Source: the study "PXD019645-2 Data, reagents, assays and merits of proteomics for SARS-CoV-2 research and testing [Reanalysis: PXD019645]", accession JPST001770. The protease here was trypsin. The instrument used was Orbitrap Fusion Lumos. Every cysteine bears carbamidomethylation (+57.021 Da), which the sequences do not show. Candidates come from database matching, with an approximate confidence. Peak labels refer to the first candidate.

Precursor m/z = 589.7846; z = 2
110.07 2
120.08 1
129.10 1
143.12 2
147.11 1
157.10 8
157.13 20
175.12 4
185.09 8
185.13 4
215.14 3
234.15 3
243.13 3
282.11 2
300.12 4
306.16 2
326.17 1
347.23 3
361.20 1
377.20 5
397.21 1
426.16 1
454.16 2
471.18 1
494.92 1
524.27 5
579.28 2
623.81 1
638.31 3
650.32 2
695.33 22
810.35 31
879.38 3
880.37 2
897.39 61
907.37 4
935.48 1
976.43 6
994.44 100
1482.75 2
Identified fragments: y1 (175.12), y2 (306.16), y3 (377.20), y4 (524.27), y5 (638.31), y6 (695.33), y7 (810.35), y8 (897.39), y9 (994.44), b2 (185.13), y8-H2O (879.38), y9-H2O (976.43), a2 (157.13), PS-CO internal (157.10), PS internal (185.09), PSD-H2O internal (282.11), PSD internal (300.12), PSDGN internal (471.18), immonium F (120.08)
Peptide call: AIPSDGNFAMR
Match confidence: very strong
Other possibilities: -
Modifications: none | Formula: C50H79N15O16S | Calculated monoisotopic mass: 1177.5550 Da | Precursor mass error: -0.3 ppm | Explained intensity: 88% | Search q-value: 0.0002 | Measured neutral mass: 1177.555 Da